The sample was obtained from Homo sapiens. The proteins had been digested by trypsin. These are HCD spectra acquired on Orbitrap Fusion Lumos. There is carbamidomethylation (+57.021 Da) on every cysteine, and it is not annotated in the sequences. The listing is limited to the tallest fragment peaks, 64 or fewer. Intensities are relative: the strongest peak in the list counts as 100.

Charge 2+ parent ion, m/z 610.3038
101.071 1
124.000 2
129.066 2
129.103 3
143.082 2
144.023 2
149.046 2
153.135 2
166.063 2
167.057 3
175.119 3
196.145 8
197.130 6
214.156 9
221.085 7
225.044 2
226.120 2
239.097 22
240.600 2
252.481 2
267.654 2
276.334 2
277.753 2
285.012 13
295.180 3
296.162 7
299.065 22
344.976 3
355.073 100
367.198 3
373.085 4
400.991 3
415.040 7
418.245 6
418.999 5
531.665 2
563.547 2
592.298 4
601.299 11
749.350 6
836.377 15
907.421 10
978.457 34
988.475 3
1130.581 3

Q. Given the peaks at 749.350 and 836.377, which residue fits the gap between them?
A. Spacing 87.027 -> serine (S), residue mass 87.032.

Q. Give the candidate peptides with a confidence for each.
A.
1) QIAASSQ[+0.9840]DSVGR	0.95

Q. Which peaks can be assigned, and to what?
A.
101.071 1 a1
124.000 2 ?
129.066 2 ?
129.103 3 ?
143.082 2 ?
144.023 2 ?
149.046 2 ?
153.135 2 ?
166.063 2 ?
167.057 3 ?
175.119 3 y1
196.145 8 ?
197.130 6 ?
214.156 9 a2
221.085 7 ?
225.044 2 ?
226.120 2 ?
239.097 22 ?
240.600 2 ?
252.481 2 ?
267.654 2 ?
276.334 2 ?
277.753 2 ?
285.012 13 ?
295.180 3 b3-H2O
296.162 7 b3-NH3
299.065 22 ?
344.976 3 ?
355.073 100 ?
367.198 3 b4-NH3
373.085 4 ?
400.991 3 ?
415.040 7 ?
418.245 6 y4
418.999 5 ?
531.665 2 ?
563.547 2 ?
592.298 4 ?
601.299 11 precursor-H2O²⁺
749.350 6 y7
836.377 15 y8
907.421 10 y9
978.457 34 y10
988.475 3 b10
1130.581 3 ?

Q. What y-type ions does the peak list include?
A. y1, y4, y7, y8, y9 and y10.

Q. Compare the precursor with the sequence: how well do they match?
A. Calculation gives m/z 610.2993, hence an error of +7.4 ppm.

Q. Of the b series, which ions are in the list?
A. b10.